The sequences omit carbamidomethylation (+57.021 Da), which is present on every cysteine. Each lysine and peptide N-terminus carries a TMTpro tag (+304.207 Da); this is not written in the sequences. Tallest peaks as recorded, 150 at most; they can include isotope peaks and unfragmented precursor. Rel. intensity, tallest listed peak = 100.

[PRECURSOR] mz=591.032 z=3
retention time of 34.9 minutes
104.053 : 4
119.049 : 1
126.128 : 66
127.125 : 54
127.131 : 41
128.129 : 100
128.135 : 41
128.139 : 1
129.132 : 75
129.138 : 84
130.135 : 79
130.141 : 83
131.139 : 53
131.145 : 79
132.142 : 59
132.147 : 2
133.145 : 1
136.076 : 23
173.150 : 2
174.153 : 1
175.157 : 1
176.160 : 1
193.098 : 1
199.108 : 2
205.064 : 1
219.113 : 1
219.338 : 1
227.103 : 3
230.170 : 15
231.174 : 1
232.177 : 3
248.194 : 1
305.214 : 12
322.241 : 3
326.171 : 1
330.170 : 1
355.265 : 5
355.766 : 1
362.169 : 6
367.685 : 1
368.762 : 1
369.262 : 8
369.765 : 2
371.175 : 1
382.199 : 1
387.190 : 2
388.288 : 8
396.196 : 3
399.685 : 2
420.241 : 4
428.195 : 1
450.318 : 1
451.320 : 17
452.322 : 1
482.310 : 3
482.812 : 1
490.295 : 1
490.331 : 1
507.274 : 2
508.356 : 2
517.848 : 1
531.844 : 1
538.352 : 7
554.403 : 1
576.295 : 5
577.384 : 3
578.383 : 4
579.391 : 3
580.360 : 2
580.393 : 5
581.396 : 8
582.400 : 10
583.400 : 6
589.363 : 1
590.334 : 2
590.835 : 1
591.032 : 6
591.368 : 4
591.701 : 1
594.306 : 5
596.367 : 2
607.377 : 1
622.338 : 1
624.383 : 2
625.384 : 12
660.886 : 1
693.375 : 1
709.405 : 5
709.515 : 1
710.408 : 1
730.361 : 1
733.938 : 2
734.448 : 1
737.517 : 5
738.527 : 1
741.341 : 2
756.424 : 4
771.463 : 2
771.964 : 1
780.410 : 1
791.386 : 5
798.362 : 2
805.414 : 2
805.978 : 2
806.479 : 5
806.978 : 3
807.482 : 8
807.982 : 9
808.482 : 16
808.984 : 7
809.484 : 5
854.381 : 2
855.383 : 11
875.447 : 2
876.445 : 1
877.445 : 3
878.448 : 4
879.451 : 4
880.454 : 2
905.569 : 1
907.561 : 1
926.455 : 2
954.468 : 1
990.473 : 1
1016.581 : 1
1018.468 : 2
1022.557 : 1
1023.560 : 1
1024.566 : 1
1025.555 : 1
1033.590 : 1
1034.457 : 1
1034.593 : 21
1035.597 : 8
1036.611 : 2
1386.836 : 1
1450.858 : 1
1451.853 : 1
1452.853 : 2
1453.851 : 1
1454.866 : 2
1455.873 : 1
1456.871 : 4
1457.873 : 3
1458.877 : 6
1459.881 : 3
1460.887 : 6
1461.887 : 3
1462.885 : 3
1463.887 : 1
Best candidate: KPEVEEK
Conf.: 90%
Peak identities:
  128.129 reporter ion
  129.138 reporter ion
  130.141 reporter ion
  130.135 reporter ion
  131.145 reporter ion
  129.132 reporter ion
  126.128 reporter ion
  132.142 reporter ion
  127.125 reporter ion
  131.139 reporter ion
  128.135 reporter ion
  127.131 reporter ion
  451.320 y1
  808.482 y4
  305.214 whole tag
  369.262 b1^2+
  591.032 prec^3+
  737.517 b1
  709.405 y3
  809.484 y4 isotope
  591.368 prec^3+ isotope
  482.310 b3^2+
  580.360 y2
  132.147 reporter ion
  369.765 b1^2+ isotope
  596.367 b5^2+
  133.145 reporter ion
  660.886 b6^2+
  710.408 y3 isotope
  531.844 b4^2+
  128.139 reporter ion
  452.322 y1 isotope
  482.812 b3^2+ isotope
  738.527 b1 isotope
  591.701 prec^3+ 2nd isotope
Further peaks fit a co-eluting peptide: DSSM[+15.9949]GGYMSSK, 3+, precursor 591.96. Ions: b2 507.274, y2 538.352, b3 594.306, y3 625.384, b4 741.341, y4 756.424, b5 798.362, b6 855.383

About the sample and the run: Species sampled: Arabidopsis thaliana. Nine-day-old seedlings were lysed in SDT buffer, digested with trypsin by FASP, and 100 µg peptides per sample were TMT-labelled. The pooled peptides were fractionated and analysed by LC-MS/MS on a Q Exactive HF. Conditions of this sample: material: seedlings; medium: MS solid medium. Protein cleavage by trypsin. Acquisition: HCD on Q Exactive HF.